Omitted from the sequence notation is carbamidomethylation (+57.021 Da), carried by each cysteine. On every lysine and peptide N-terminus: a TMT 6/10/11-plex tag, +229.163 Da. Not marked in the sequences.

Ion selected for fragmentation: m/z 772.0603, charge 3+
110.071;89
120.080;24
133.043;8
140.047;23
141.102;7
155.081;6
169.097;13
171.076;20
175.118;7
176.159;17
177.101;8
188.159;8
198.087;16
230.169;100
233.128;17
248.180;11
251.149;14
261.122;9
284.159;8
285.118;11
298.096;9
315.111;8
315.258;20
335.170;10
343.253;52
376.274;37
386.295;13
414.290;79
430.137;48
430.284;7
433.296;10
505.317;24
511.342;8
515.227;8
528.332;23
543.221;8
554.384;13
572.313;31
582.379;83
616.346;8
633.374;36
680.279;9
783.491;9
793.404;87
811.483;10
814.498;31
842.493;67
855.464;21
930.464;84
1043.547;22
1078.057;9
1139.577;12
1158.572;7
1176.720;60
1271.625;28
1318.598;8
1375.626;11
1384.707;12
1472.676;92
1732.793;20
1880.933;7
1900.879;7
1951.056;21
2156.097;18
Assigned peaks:
* 110.07 = Imm-H
* 133.04 = Imm-C(cam)
* 141.10 = int AP-CO
* 155.08 = int PG
* 169.10 = int AP
* 230.17 = intact tag
* 233.13 = int PY-CO
* 251.15 = int LH
* 261.12 = int PY
* 298.10 = int HC
* 315.11 = int PGC
* 315.26 = a1
* 343.25 = b1
* 376.27 = y1
* 386.30 = a2
* 414.29 = b2
* 430.14 = int PGCD
* 505.32 = y2
* 511.34 = b3
* 543.22 = int PGCDL
* 554.38 = a4
* 582.38 = b4
* 616.35 = y3-NH3
* 633.37 = y3
* 680.28 = int PGCDLH
* 793.40 = y4
* 814.50 = a6
* 842.49 = b6
* 930.46 = y5
* 1043.55 = y6
* 1158.57 = y7
* 1271.63 = b10
* 1318.60 = y8
* 1375.63 = y9
* 1384.71 = b11
* 1472.68 = y10
* 1732.79 = y12
* 1900.88 = y14
Assignment: LAPAPYPGCDLHCQEK [0.99]
Chemical formula: C96[13C]8H162N24[15N]2O29S2
Monoisotopic mass: 2313.1652 Da
Error: -2.6 ppm
Backbone bonds with an ion: 14 of 15
Measured neutral mass: 2313.159 Da
Cleavage: one end was not made by the enzyme
Residues the ladder does not order: P5-Y6

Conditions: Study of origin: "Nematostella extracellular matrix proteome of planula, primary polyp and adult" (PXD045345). Organism: Nematostella vectensis. Sample details: material: decellularized mesoglea (extracellular matrix). Proteins were subjected to digestion with trypsin. Data acquired on Q Exactive.